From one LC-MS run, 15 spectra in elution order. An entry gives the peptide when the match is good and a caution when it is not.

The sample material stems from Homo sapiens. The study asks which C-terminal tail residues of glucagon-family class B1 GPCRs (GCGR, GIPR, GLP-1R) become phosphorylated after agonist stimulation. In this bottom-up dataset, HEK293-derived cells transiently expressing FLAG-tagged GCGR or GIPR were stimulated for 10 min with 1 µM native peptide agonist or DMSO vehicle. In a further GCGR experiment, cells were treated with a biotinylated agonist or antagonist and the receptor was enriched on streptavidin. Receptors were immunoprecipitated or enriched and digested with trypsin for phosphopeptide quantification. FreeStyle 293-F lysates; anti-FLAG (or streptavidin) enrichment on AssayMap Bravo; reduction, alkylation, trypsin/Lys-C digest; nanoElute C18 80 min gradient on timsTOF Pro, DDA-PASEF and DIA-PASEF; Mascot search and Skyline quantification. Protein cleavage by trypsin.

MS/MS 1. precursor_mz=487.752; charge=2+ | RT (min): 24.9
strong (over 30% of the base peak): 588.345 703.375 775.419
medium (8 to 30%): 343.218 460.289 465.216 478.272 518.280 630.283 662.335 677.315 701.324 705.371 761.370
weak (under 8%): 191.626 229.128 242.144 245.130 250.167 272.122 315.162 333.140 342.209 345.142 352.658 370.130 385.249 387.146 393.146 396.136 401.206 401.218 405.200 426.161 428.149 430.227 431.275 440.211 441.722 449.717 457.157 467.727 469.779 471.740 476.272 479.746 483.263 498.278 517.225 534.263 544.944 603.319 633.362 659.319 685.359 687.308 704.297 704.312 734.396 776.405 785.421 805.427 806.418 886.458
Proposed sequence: no confident match

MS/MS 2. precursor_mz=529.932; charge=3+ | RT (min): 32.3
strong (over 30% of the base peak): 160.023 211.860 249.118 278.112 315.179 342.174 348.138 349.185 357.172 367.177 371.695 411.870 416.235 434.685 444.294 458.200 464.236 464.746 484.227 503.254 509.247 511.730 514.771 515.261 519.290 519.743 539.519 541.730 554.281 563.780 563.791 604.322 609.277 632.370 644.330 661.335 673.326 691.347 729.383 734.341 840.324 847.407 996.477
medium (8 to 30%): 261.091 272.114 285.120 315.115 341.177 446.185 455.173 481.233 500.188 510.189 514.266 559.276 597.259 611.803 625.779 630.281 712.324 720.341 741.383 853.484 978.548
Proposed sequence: [Carbamidomethyl]-KYNPTWHC[Carbamidomethyl]IVGR
Posterior probability: 20%
Lower-ranked matches: K[Carbamidomethyl]YNPTWHC[Carbamidomethyl]IVGR (5%)
Too few site-determining ions to place the modification firmly.
Peak labels (first sequence): 349.185 -> b2; 444.294 -> y4; 464.236 -> y7(2+); 484.227 -> b7-NH3(2+); 554.281 -> y9-H2O(2+); 597.259 -> internal-WHC[Carbamidomethyl]I; 604.322 -> y5; 611.803 -> y10-NH3(2+); 661.335 -> b5; 741.383 -> y6; 847.407 -> b6

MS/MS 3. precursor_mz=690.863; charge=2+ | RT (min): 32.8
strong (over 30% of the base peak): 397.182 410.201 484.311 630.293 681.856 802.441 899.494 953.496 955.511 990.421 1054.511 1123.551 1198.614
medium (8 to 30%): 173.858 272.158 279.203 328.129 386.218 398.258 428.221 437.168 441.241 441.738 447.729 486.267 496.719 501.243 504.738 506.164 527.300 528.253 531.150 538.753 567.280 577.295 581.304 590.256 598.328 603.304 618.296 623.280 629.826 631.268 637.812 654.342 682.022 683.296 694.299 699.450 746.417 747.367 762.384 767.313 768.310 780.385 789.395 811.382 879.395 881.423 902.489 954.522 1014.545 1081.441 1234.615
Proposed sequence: unknown

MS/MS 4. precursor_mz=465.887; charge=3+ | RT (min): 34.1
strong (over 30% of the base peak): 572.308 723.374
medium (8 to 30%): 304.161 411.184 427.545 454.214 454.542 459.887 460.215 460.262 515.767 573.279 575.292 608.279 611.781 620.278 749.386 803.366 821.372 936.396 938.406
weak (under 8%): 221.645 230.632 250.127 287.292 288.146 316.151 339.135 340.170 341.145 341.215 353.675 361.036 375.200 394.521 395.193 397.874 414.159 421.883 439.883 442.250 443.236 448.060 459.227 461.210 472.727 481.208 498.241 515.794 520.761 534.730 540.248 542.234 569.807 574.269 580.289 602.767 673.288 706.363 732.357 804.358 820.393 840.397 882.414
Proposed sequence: DVLLQVDDERR with a calcium ion in place of two protons (+37.947 Da) (unlocalised)
Posterior probability: 90%
Protein match: Myosin-9 (MYH9, P35579)
Peak labels: 230.632 -> y3(2+); 288.146 -> y4(2+); 341.215 -> internal-LQV; 395.193 -> y6(2+); 442.250 -> y3-H2O; 443.236 -> y3-NH3; 459.227 -> y7(2+); 459.887 -> p-H2O(3+); 460.215 -> p-NH3(3+); 460.262 -> y3; 461.210 -> b4-H2O; 515.767 -> y8(2+); 572.308 -> y9(2+); 575.292 -> y4; 602.767 -> b10-NH3(2+); 673.288 -> y5-NH3; 803.366 -> b7-H2O; 804.358 -> b7-NH3; 821.372 -> b7; 936.396 -> b8

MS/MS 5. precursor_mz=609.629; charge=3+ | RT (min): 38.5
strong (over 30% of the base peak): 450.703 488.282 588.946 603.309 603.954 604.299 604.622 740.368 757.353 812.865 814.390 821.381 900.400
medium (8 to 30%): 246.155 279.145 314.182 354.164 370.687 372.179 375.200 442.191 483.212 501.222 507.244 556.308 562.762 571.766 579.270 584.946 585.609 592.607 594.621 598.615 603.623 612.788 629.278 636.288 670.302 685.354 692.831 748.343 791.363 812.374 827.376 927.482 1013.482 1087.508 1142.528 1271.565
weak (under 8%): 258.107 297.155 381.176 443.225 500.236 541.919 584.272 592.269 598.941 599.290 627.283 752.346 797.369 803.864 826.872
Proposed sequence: [Carbamidomethyl]-KQELEEIC[Carbamidomethyl]HDLEAR
Posterior probability: 80%
Lower-ranked matches: K[Carbamidomethyl]QELEEIC[Carbamidomethyl]HDLEAR (10%)
Too few site-determining ions to place the modification firmly.
Protein match: Myosin-9 (MYH9, P35579)
Peak labels (first sequence): 246.155 -> y2; 258.107 -> internal-QE; 297.155 -> b2-NH3; 314.182 -> b2; 354.164 -> internal-ELE-H2O; 370.687 -> y6(2+); 372.179 -> internal-ELE; 375.200 -> y3; 442.191 -> y7-NH3(2+); 443.225 -> b3; 450.703 -> y7(2+); 488.282 -> y4; 500.236 -> internal-QELE; 501.222 -> internal-ELEE; 507.244 -> y8(2+); 556.308 -> b4; 562.762 -> y9-H2O(2+); 571.766 -> y9(2+); 603.309 -> y5; 603.623 -> p-H2O(3+); 603.954 -> p-NH3(3+); 612.788 -> b9(2+); 627.283 -> y10-H2O(2+); 636.288 -> y10(2+); 670.302 -> b10(2+); 685.354 -> b5; 692.831 -> y11(2+); 740.368 -> y6; 748.343 -> y12-H2O(2+); 757.353 -> y12(2+); 791.363 -> b12(2+); 797.369 -> b6-NH3; 812.374 -> y13-H2O(2+); 812.865 -> y13-NH3(2+); 814.390 -> b6; 821.381 -> y13(2+); 900.400 -> y7; 927.482 -> b7; 1013.482 -> y8; 1087.508 -> b8; 1142.528 -> y9; 1271.565 -> y10

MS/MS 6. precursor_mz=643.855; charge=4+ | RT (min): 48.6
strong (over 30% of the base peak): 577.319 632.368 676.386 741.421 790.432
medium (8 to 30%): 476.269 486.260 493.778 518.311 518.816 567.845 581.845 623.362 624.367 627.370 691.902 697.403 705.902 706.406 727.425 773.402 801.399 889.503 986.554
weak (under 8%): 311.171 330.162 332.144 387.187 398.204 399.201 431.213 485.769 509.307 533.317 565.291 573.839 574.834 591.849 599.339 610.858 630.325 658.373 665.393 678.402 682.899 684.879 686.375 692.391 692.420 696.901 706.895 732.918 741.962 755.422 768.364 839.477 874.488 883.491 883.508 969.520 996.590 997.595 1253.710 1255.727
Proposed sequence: no peptide assigned

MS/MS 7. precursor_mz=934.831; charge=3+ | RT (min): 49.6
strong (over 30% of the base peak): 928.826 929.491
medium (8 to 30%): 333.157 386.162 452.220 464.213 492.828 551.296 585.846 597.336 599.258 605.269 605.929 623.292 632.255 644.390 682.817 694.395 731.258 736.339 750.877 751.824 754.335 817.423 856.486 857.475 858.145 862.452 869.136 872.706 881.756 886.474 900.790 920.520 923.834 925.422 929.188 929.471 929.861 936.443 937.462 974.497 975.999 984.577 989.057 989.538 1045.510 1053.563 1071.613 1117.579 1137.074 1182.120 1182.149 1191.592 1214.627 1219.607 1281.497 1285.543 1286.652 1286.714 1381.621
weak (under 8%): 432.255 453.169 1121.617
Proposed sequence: QAQIQEQHVQIDVDVSKPDLTAALR
Posterior probability: 90%
Chemical formula: C120H200N36O41 | Bonds covered: 7 of 24 | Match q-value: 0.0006 | Protein match: Vimentin (VIM, P08670)
Peak labels: 551.296 -> b5-H2O; 585.846 -> y11(2+); 750.877 -> b13-NH3(2+); 856.486 -> y8; 862.452 -> y16-NH3(2+); 920.520 -> y17(2+); 928.826 -> p-H2O(3+); 984.577 -> y9; 989.057 -> y18(2+); 1045.510 -> b9-NH3; 1071.613 -> y10; 1117.579 -> y20(2+); 1286.652 -> b11-NH3

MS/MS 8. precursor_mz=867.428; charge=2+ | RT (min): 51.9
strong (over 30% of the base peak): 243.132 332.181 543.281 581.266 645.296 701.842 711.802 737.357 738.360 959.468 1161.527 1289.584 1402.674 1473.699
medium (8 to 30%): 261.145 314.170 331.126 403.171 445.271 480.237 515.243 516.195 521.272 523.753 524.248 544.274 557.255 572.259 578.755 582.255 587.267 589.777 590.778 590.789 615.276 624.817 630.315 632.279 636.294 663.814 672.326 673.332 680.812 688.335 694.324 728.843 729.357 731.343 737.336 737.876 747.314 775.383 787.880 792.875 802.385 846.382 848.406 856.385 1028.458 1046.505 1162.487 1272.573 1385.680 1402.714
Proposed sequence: KLEGDSTDLSDQIAEL
Posterior probability: 99%
Chemical formula: C72H120N18O31 | Bonds covered: 9 of 15 | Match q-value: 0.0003 | Protein match: Myosin-9 (MYH9, P35579)
Peak labels: 243.132 -> y2-H2O; 261.145 -> y2; 314.170 -> y3-H2O; 331.126 -> internal-SDQ; 332.181 -> y3; 445.271 -> y4; 480.237 -> b9(2+); 515.243 -> b10-NH3(2+); 523.753 -> b10(2+); 543.281 -> b5; 572.259 -> b11-H2O(2+); 581.266 -> b11(2+); 630.315 -> b6; 636.294 -> b12-H2O(2+); 645.296 -> b12(2+); 701.842 -> b13(2+); 728.843 -> b14-NH3(2+); 737.357 -> b14(2+); 775.383 -> y7; 792.875 -> b15-H2O(2+); 846.382 -> b8; 959.468 -> b9; 1046.505 -> b10; 1161.527 -> b11; 1289.584 -> b12; 1402.674 -> b13; 1473.699 -> b14

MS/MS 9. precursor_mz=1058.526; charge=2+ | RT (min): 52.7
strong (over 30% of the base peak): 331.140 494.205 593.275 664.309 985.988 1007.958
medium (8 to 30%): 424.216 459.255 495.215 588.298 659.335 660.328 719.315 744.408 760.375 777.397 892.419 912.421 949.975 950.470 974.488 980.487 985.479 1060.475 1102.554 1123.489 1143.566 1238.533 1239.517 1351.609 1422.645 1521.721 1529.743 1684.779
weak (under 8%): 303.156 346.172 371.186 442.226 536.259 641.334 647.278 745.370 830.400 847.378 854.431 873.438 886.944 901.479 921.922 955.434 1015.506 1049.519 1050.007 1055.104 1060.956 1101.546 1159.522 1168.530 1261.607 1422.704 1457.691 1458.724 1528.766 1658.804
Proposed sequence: KLDGETTDLQDQIAELQAQ
Posterior probability: 99%
Chemical formula: C88H146N24O36 | Bonds covered: 9 of 18 | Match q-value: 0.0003 | Protein match: Myosin-10 (MYH10, P35580)
Peak labels: 346.172 -> y3; 442.226 -> y4-NH3; 459.255 -> y4; 588.298 -> y5; 641.334 -> y6-H2O; 659.335 -> y6; 664.309 -> b12-NH3(2+); 745.370 -> b7; 949.975 -> b17(2+); 950.470 -> b17(2+)+i; 985.479 -> b18(2+); 985.988 -> b18(2+)+i; 1015.506 -> y9; 1049.519 -> p-H2O(2+); 1050.007 -> p-NH3(2+); 1101.546 -> b10; 1143.566 -> y10; 1457.691 -> b13; 1528.766 -> b14; 1684.779 -> y15-H2O

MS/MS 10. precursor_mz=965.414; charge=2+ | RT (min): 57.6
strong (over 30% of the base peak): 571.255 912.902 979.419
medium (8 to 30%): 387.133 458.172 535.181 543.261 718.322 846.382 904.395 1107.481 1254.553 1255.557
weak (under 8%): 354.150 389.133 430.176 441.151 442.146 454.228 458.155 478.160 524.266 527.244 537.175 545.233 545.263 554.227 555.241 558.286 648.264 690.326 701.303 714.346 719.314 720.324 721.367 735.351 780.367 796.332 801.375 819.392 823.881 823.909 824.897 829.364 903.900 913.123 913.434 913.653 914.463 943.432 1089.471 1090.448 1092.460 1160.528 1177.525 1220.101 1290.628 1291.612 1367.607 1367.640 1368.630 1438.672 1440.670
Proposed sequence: C[Carbamidomethyl]PEALFQPSFLGMESC[Carbamidomethyl]G
Posterior probability: 99%
Chemical formula: C83H124N20O27S3 | Bonds covered: 8 of 16 | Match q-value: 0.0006
Peak labels: 387.133 -> b3; 430.176 -> a4; 458.172 -> b4; 543.261 -> a5; 571.255 -> b5; 690.326 -> a6; 718.322 -> b6; 829.364 -> b7-NH3; 846.382 -> b7; 943.432 -> b8; 1177.525 -> b10; 1290.628 -> b11

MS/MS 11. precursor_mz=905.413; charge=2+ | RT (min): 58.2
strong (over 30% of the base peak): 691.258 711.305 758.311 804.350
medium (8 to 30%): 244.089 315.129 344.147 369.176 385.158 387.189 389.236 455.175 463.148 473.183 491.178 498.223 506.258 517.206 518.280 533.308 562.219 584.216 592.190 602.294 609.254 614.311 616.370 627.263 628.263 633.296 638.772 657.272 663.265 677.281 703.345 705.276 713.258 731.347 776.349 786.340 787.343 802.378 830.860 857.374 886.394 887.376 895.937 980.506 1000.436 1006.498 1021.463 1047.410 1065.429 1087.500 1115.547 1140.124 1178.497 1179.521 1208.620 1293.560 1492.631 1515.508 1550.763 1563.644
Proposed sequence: VEDM[Oxidation]AELTC[Carbamidomethyl]LNEASVL
Posterior probability: 99%
Chemical formula: C74H124N18O30S2 | Bonds covered: 10 of 15 | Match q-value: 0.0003
Peak labels: 315.129 -> internal-NEA; 344.147 -> b3; 387.189 -> internal-EASV; 389.236 -> y4; 463.148 -> internal-EDM[Oxidation]A; 491.178 -> b4; 498.223 -> b5-CH4SO; 517.206 -> internal-C[Carbamidomethyl]LNE; 518.280 -> y5; 562.219 -> b5; 614.311 -> y6-H2O; 627.263 -> b6-CH4SO; 663.265 -> a6; 691.258 -> b6; 776.349 -> a7; 786.340 -> b7-H2O; 787.343 -> b7-H2O+i; 804.350 -> b7; 887.376 -> b8-H2O; 1006.498 -> y9; 1047.410 -> b9-H2O; 1065.429 -> b9; 1178.497 -> b10; 1492.631 -> b13

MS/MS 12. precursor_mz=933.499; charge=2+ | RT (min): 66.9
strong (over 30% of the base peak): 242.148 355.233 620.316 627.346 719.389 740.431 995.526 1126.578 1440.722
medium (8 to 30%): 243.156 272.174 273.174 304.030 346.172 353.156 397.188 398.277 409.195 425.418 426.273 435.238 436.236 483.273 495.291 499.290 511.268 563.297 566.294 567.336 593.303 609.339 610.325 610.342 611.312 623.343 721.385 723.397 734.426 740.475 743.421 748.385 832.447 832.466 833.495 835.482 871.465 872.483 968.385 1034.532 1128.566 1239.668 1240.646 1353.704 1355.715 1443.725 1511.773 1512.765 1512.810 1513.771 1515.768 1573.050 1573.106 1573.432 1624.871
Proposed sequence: [Carbamidomethyl]-AIIASNIMYIVGQYPR
Posterior probability: 70%
Peak labels: 242.148 -> b2; 272.174 -> y2; 355.233 -> b3; 398.277 -> a4; 426.273 -> b4; 435.238 -> y3; 495.291 -> b5-H2O; 563.297 -> y4; 609.339 -> b6-H2O; 610.325 -> b6-NH3; 620.316 -> y5; 627.346 -> b6; 719.389 -> y6; 723.397 -> b7-NH3; 740.431 -> b7; 832.466 -> y7; 871.465 -> b8; 995.526 -> y8; 1034.532 -> b9; 1126.578 -> y9; 1239.668 -> y10; 1353.704 -> y11; 1440.722 -> y12; 1511.773 -> y13; 1512.765 -> y13+i; 1513.771 -> y13+2i; 1624.871 -> y14

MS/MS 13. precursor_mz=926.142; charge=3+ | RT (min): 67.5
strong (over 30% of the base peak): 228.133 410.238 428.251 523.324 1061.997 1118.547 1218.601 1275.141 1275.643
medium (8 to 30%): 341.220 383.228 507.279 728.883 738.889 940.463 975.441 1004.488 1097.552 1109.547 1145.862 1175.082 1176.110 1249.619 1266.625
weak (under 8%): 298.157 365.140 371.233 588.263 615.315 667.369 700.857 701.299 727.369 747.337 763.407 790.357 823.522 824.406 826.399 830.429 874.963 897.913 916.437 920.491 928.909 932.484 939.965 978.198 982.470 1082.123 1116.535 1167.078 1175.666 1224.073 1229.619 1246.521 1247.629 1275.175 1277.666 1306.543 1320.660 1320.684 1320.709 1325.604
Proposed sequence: [Carbamidomethyl]-GIISILDEEC[Carbamidomethyl]LRPGEATDLTFLEK
Posterior probability: 35%
Peak labels: 228.133 -> b2; 341.220 -> b3; 371.233 -> y3-H2O; 410.238 -> b4-H2O; 428.251 -> b4; 523.324 -> b5-H2O; 728.883 -> b12(2+); 738.889 -> y13(2+); 939.965 -> y16(2+); 940.463 -> y16(2+)+i; 1004.488 -> y17(2+); 1061.997 -> y18(2+); 1109.547 -> y19-H2O(2+); 1118.547 -> y19(2+); 1175.082 -> y20(2+); 1218.601 -> y21(2+); 1266.625 -> y22-NH3(2+); 1275.141 -> y22(2+); 1275.643 -> y22(2+)+i; 1320.660 -> y12

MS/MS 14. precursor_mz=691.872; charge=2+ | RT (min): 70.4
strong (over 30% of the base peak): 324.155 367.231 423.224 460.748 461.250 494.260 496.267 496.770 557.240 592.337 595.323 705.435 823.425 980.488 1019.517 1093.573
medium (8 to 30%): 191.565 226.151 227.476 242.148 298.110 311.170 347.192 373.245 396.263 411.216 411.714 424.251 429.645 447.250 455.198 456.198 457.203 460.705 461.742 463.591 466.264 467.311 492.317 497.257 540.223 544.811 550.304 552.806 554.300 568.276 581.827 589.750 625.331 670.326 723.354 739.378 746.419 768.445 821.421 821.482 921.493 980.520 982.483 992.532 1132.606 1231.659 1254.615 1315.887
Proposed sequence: APAALPALC[Carbamidomethyl]DLLAS
Posterior probability: 70%
Peak labels: 311.170 -> b4; 396.263 -> a5; 424.251 -> b5; 592.337 -> b7; 705.435 -> b8; 980.488 -> b10; 1093.573 -> b11

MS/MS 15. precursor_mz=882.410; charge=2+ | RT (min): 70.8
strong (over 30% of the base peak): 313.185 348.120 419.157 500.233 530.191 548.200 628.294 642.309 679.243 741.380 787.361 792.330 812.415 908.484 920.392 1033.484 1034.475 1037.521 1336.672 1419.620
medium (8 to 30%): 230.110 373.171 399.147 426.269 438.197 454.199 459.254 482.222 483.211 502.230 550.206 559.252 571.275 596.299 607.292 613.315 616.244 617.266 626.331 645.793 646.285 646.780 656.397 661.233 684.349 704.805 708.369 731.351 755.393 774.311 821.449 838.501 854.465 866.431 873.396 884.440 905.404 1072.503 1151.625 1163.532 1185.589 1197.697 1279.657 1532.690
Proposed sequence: SMEAEMIQLQEELAAA
Posterior probability: 99%
Chemical formula: C73H122N18O28S2 | Bonds covered: 9 of 15 | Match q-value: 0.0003 | Protein match: Myosin-9 (MYH9, P35579)
Peak labels: 348.120 -> b3; 419.157 -> b4; 500.233 -> internal-LQEE; 502.230 -> internal-EMIQ; 530.191 -> b5-H2O; 548.200 -> b5; 661.233 -> b6-H2O; 679.243 -> b6; 731.351 -> y7; 774.311 -> b7-H2O; 792.330 -> b7; 873.396 -> p-H2O(2+); 920.392 -> b8; 1033.484 -> b9; 1419.620 -> b12; 1532.690 -> b13